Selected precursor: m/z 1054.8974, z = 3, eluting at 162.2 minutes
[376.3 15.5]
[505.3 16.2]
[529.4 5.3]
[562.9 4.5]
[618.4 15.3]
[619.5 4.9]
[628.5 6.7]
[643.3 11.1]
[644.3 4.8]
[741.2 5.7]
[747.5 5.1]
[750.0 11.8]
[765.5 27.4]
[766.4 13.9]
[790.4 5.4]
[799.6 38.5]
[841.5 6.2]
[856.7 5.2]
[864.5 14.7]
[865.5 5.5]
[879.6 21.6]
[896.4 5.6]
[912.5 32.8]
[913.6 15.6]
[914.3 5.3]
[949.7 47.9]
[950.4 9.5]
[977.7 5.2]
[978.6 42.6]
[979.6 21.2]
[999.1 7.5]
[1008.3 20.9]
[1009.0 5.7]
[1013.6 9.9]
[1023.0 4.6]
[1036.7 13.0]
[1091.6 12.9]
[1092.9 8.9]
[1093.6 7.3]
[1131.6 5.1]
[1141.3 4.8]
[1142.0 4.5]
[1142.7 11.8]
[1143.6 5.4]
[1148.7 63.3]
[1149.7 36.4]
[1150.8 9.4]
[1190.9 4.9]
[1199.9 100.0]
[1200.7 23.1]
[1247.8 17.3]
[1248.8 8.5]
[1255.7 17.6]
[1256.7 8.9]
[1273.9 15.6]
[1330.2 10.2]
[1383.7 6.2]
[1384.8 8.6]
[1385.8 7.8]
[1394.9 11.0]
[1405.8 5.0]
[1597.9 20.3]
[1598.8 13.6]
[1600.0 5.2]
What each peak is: y1 +K[TMT6plex] 376.3, y2 +E 505.3, y3 +L 618.4, y4 +F 765.5, y5 +V 864.5, y6 +N 978.6, y7 +L 1091.6, y8 +G 1148.7, y9 +V 1247.8, y11 +SA 1405.8, b3 +[TMT6plex]-AVE 529.4, b4 +N 643.3, b6 +PT 841.5, b7 +A 912.5, b8 +T 1013.6, b9 +E 1142.7, b10 +I 1255.7, b11 +Q 1383.7, b12^2+ +D 750.0, b13 +V 1597.9, b13^2+ 799.6, b14^2+ +C[Carbamidomethyl] 879.6, b17^2+ +SAV 1008.3, b18^2+ +G 1036.7, b21^2+ +LNV 1199.9, y4-18 747.5, y8-17 1131.6, b13-18^2+ 790.4, b16-18^2+ 949.7, b17-18^2+ 999.1, y3 iso1 619.5, b4 iso1 644.3, y4 iso1 766.4, y5 iso1 865.5, b7 iso1 913.6, y6 iso1 979.6, b9 iso1 1143.6, y8 iso1 1149.7, y9 iso1 1248.8, b10 iso1 1256.7, b13 iso1 1598.8
Peptide: [TMT6plex]-AVENPTATEIQDVC[Carbamidomethyl]SAVGLNVFLEK[TMT6plex] - confident, 99%
Elemental formula: C133[13C]8H230N32[15N]2O45S
Theoretical neutral mass: 3161.6684 Da
Intensity explained: 81%
Protein: Signal recognition particle 19 kDa protein (SRP19, P09132)
Location: 40-64
Organism: Homo sapiens
Neutral mass: 3161.670 Da
Residues the ladder does not order: A1-E3, P5-T6, S15-A16

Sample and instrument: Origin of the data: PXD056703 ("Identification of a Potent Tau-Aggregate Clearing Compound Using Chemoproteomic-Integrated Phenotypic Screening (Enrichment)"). The sample material stems from Homo sapiens. The sample: strain: SH-SY5Y; material: cell lysate; extract: streptavidin enrichment of probe-labelled proteins. The digesting enzyme was trypsin. Acquisition details: instrument Orbitrap Fusion Lumos, fragmentation CID. Low-resolution MS/MS; allow 0.5 m/z on fragment masses.